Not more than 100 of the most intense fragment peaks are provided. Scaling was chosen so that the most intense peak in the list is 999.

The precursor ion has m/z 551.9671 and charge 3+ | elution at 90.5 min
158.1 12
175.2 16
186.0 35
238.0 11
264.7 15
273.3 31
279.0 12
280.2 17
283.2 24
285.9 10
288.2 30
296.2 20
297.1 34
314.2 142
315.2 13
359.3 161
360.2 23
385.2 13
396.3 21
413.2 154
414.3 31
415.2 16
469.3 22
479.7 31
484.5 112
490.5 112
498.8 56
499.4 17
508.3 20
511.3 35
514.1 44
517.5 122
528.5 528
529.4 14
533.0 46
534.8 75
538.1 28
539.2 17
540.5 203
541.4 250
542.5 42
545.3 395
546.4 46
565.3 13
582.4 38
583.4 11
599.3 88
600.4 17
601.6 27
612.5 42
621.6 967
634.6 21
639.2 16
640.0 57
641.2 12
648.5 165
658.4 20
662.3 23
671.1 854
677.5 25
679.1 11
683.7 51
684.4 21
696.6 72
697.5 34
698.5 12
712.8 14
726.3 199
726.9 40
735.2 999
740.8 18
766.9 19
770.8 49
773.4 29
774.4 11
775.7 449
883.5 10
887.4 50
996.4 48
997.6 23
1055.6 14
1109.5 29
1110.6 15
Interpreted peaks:
y2 +LR	288.2
y3 +A	359.3
y4 +W	545.3
y4^2	273.3
y5 +L	658.4
y6 +D	773.4
y8^2 +GK	479.7
y9 +P	1055.6
y9^2	528.5
y10^2 +W	621.6
y11^2 +V	671.1
y12^2 +Q	735.2
b2 +NA	186.0
b3 +Q	314.2
b4 +V	413.2
b5 +W	599.3
b9	996.4
b9^2	498.8
b10 +L	1109.5
b11^2 +W	648.5
b5-17	582.4
y12^3 or b9-17^2	490.5
y12-17^2 or y12-18^2	726.3
y3 isotope	360.2
b4 isotope	414.3
y4 isotope	546.4
b5-17 isotope	583.4
b5 isotope	600.4
y6 isotope	774.4
b9 isotope	997.6
b10 isotope	1110.6
Best candidate: NAQVWPGKDLWALR (confidence 0.99)
Modified residues: none
Molecular formula: C77H116N22O19
Calculated mass: 1652.8787 Da
Explained intensity: 69%
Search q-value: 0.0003
Measured neutral mass: 1652.879 Da

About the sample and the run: Proteolytic enzyme: trypsin. Instrument: LTQ Orbitrap, CID. Fragment masses are of low resolution, good to about 0.5 m/z.